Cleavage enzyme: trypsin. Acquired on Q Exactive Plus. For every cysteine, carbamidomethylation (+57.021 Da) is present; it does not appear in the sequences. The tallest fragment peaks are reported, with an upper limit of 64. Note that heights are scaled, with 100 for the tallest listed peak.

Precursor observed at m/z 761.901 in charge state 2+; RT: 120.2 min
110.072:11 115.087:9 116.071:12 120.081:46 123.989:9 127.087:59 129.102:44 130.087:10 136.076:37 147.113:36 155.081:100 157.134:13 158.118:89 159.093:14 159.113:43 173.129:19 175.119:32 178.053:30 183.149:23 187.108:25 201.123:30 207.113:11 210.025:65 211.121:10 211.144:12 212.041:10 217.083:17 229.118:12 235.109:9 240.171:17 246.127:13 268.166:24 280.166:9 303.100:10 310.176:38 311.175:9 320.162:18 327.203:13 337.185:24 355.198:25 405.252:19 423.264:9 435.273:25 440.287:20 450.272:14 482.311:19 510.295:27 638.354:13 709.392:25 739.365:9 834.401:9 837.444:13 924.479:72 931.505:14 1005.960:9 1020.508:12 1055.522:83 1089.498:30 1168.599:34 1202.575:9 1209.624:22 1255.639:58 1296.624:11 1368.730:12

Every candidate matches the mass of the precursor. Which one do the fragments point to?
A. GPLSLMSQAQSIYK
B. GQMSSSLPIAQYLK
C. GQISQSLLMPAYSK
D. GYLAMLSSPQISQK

Option A.

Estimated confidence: 0.99
Fragment assignments: 127.09 = a2; 129.10 = y1-18; 130.09 = y1-17; 136.08 = immonium Y; 147.11 = y1; 155.08 = b2; 173.13 = internal-LS-28; 183.15 = internal-PL-28; 201.12 = internal-LS; 211.14 = internal-PL; 240.17 = a3; 268.17 = b3; 310.18 = y2; 327.20 = a4; 337.19 = b4-18; 355.20 = b4; 405.25 = y3-18; 423.26 = y3; 450.27 = b5-18; 510.30 = y4; 638.35 = y5; 709.39 = y6; 837.44 = y7; 924.48 = y8; 1055.52 = y9; 1168.60 = y10; 1255.64 = y11; 1368.73 = y12